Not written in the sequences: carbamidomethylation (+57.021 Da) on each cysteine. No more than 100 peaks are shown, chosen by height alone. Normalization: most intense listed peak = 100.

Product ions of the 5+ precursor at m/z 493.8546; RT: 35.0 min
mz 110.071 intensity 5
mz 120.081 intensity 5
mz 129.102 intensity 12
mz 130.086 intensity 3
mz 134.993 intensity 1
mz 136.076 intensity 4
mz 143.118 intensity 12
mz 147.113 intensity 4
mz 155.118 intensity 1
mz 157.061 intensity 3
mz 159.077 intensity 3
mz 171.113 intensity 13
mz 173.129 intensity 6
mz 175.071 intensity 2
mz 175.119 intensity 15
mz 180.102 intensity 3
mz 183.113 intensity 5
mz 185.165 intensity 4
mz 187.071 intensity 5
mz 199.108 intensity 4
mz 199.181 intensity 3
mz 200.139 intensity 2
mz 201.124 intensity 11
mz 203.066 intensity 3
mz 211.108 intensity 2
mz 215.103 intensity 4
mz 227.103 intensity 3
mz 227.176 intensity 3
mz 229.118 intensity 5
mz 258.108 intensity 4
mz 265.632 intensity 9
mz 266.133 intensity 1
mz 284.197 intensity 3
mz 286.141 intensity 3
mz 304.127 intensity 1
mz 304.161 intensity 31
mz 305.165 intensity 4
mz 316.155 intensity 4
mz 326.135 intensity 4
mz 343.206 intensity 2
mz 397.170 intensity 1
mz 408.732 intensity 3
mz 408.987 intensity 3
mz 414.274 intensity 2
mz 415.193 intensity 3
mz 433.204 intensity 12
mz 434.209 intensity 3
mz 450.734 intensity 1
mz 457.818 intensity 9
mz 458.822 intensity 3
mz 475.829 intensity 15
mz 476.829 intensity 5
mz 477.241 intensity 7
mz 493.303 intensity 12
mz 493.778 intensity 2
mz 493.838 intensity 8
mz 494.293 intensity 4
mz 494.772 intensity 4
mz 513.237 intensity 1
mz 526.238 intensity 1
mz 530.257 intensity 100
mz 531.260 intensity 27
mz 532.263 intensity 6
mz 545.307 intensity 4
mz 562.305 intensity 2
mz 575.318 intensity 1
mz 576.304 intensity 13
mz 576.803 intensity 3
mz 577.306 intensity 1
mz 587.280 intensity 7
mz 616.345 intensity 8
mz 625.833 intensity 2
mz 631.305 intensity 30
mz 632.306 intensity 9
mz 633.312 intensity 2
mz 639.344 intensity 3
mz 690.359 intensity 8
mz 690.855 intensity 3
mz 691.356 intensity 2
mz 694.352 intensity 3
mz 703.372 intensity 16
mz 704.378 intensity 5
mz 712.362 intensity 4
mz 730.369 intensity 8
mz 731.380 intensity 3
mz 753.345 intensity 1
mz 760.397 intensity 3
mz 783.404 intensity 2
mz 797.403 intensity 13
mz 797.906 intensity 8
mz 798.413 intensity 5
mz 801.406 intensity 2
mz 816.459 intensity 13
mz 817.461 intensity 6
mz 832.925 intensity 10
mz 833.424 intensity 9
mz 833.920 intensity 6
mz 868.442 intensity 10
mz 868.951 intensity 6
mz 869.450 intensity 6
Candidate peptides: {"KQYTSIHHGVVEVDAAVTPEER": "very strong, 99%"}
Molecular formula: C107H169N31O36 | Protein's organism: Homo sapiens | Observed mass: 2464.237 Da
Matched peaks: 110.071: H immonium, 120.081: b2-H2O++, 136.076: Y immonium, 143.118: int(AV-CO), 159.077: int(DA-CO), 171.113: int(AV), 173.129: int(SI-CO), 175.119: y1, 183.113: int(SI-H2O), 187.071: int(DA), 199.108: int(TP), 201.124: int(SI), 211.108: int(VE-H2O), 215.103: int(VD), 227.103: int(PE), 229.118: int(VE), 258.108: int(DAA), 265.632: y4++, 266.133: y4++ isotope, 286.141: int(VDA), 304.161: y2, 305.165: y2 isotope, 316.155: y5++, 415.193: y3-H2O, 433.204: y3, 434.209: y3 isotope, 513.237: y4-NH3, 530.257: y4, 531.260: y4 isotope, 532.263: y4 2nd isotope, 576.304: b10++, 576.803: b10++ isotope, 577.306: b10++ 2nd isotope, 625.833: b11++, 631.305: y5, 632.306: y5 isotope, 633.312: y5 2nd isotope, 690.359: b12++, 690.855: b12++ isotope, 691.356: b12++ 2nd isotope, 703.372: b6-H2O, 704.378: b6-H2O isotope, 712.362: y6-H2O, 730.369: y6, 783.404: y7-H2O, 797.403: b14++, 797.906: b14++ isotope, 798.413: b14++ 2nd isotope, 801.406: y7, 832.925: b15++, 833.424: b15++ isotope, 833.920: b15++ 2nd isotope, 868.442: b16++, 868.951: b16++ isotope, 869.450: b16++ 2nd isotope

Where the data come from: Organism: Homo sapiens. Cleaved with trypsin. Ion dissociation was performed by HCD.